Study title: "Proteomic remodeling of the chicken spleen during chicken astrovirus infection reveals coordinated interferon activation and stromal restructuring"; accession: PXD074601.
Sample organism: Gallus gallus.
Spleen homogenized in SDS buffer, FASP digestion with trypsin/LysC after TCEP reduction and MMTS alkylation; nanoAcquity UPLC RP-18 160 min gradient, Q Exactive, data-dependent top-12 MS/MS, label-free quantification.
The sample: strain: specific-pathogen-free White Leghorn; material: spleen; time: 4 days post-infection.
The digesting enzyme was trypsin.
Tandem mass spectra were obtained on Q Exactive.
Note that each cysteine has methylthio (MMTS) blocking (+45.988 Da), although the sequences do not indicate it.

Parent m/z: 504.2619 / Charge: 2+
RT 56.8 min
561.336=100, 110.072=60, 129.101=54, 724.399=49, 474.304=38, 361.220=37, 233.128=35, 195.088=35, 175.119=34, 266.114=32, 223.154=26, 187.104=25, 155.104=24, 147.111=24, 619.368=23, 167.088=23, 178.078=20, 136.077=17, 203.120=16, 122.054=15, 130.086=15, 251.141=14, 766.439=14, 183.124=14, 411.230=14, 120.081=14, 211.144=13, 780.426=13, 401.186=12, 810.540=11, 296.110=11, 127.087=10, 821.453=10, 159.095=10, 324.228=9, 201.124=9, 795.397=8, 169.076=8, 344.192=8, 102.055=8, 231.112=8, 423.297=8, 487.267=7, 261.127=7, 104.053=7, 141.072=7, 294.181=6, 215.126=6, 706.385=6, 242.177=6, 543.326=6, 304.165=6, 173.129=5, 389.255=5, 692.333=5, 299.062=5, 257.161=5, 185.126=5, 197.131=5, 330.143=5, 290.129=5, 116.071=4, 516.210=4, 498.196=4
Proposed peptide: EGPYSISVR
Confidence: confident, 99%
Alternative assignments: none found
Precursor mass error: +0.9 ppm
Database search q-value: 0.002
Measured neutral mass: 1006.509 Da
Order not shown by the fragments: E1-G2, S7-V8
Peaks accounted for:
102.055	a1
136.077	imm(Y)
175.119	y1
257.161	y2-NH3
266.114	b3-H2O
344.192	y3-NH3
361.220	y3
411.230	y7++
474.304	y4
516.210	b5-H2O
543.326	y5-H2O
561.336	y5
706.385	y6-H2O
724.399	y6
821.453	y7